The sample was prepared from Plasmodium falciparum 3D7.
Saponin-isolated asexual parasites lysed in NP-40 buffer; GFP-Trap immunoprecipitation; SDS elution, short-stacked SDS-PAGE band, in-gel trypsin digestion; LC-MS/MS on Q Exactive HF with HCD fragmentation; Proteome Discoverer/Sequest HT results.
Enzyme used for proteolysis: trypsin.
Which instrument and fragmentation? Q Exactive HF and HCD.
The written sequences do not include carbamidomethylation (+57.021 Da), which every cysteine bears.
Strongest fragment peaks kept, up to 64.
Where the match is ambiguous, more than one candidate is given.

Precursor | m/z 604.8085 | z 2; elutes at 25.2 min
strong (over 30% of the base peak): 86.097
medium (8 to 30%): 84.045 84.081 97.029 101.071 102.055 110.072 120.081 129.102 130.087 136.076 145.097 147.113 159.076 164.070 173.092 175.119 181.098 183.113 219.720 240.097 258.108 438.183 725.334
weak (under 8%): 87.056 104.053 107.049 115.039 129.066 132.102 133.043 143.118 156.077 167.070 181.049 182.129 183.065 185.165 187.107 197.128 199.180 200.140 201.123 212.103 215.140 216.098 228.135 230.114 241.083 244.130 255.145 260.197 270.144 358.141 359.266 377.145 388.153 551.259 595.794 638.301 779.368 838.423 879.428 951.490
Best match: QEIISSICMK - 0.90
PTMs: only the fixed ones
Elemental formula: C50H89N13O17S2
Precursor mass error: +6.9 ppm
Intensity explained: 47%
Bonds covered: 7 of 9
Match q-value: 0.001
Source protein: Karyopherin beta (PF3D7_0524000, Q8I3M5)
Protein positions: 184-193
Taxon: Plasmodium falciparum
Order not shown by the fragments: Q1-E2, C8-M9
Annotated peaks: 147.113 (y1+); 438.183 (y3+); 551.259 (y4+); 638.301 (y5+); 725.334 (y6+); 838.423 (y7+); 951.490 (y8+); 258.108 (b2+); 129.102 (y1-H2O+); 130.087 (y1-NH3+); 240.097 (b2-H2O+); 241.083 (b2-NH3+); 101.071 (a1+); 230.114 (a2+); 595.794 (p-H2O++); 84.045 (imm E-H2O); 84.081 (imm K-NH3); 86.097 (imm L/I); 102.055 (imm E); 104.053 (imm M); 133.043 (imm C(cam))